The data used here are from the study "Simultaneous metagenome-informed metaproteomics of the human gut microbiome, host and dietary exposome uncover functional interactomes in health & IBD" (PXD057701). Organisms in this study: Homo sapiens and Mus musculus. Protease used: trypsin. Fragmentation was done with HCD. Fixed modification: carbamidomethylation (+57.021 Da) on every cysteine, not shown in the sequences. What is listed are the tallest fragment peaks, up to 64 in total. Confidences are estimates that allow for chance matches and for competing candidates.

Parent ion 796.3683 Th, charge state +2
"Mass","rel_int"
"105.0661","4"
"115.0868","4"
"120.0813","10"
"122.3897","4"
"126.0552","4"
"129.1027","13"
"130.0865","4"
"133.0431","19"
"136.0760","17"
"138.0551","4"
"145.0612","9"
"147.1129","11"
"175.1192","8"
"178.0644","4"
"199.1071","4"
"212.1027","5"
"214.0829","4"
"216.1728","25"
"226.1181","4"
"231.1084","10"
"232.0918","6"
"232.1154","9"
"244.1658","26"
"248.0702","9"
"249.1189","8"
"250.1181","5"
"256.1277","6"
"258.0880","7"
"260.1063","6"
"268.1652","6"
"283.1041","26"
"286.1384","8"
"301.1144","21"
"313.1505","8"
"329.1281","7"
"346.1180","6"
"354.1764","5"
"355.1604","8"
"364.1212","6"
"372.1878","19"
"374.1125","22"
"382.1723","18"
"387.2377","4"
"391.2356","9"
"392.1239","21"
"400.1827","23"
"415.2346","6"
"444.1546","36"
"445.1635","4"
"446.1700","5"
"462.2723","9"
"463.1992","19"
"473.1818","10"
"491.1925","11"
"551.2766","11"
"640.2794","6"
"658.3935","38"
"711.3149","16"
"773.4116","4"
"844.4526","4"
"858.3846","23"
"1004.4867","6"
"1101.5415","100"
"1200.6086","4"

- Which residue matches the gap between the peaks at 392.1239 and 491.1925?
  They sit 99.0686 apart, and that matches valine (V) (residue mass 99.0684).

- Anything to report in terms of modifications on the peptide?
  The answer is no.

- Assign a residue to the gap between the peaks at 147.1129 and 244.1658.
  The step is 97.0529; proline (P) has residue mass 97.0528 and matches it.

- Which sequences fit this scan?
  SGSCVPCADPVAFPK, probability 0.99

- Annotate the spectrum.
  120.0813 (imm(F)); 129.1027 (y1-H2O); 130.0865 (y1-NH3); 133.0431 (imm(C(cam))); 145.0612 (b2); 147.1129 (y1); 214.0829 (b3-H2O); 232.0918 (b3); 244.1658 (y2); 248.0702 (int(SC)); 260.1063 (int(CV)); 268.1652 (int(PVA)); 329.1281 (int(PCA)); 374.1125 (b4-H2O); 391.2356 (y3); 392.1239 (b4); 415.2346 (int(PVAF)); 444.1546 (int(PCAD)); 462.2723 (y4); 463.1992 (a5); 473.1818 (b5-H2O); 491.1925 (b5); 551.2766 (y10++); 640.2794 (int(PCADPV)); 658.3935 (y6); 844.4526 (y8); 1004.4867 (y9); 1101.5415 (y10); 1200.6086 (y11)